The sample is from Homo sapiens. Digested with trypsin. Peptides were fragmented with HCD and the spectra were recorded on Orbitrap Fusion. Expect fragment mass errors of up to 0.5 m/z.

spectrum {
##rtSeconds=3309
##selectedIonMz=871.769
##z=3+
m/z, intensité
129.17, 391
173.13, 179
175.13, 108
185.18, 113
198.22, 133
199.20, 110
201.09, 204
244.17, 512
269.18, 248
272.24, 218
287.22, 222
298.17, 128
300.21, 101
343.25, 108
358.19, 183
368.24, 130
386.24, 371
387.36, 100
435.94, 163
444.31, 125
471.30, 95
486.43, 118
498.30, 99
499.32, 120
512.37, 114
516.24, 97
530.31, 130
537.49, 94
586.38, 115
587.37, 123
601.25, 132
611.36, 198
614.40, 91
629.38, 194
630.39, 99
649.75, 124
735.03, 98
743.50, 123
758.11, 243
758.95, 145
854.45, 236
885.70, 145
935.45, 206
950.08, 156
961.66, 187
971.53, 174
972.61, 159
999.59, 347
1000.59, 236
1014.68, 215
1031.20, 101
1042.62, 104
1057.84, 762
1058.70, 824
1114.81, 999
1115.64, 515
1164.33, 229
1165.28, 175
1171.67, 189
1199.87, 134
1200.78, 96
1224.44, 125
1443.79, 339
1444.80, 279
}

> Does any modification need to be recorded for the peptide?
No reportable modification.

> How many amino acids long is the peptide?
Peptide length = 26 residues.

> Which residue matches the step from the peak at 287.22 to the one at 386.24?
The two peaks differ by 99.02; this matches valine (V), residue mass 99.07.

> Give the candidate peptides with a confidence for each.
AGSAVISEEGRSPGSGEATPEAWVIR
Confidence: near certain, 99%

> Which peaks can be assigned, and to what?
| m/z | ion |
|---|---|
| 129.17 | b2+ |
| 175.13 | y1+ |
| 198.22 | b3-H2O+ |
| 269.18 | b4-H2O+ |
| 287.22 | b4+ |
| 368.24 | b5-H2O+ |
| 386.24 | b5+ |
| 387.36 | y3+ |
| 435.94 | y7++ |
| 486.43 | y8++ |
| 499.32 | b6+ |
| 586.38 | b7+ |
| 885.70 | y17++ |
| 950.08 | y18++ |
| 971.53 | y8+ |
| 1014.68 | y19++ |
| 1042.62 | y9+ |
| 1057.84 | y20++ |
| 1114.81 | y21++ |
| 1164.33 | y22++ |
| 1171.67 | y10+ |
| 1199.87 | y23++ |

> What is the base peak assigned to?
m/z 1114.81 = y21++; the last 21 residues (ISEEGRSPGSGEATPEAWVIR), charge 2+.

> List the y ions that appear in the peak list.
y1, y3, y7, y8, y9, y10, y17, y18, y19, y20, y21, y22 and y23.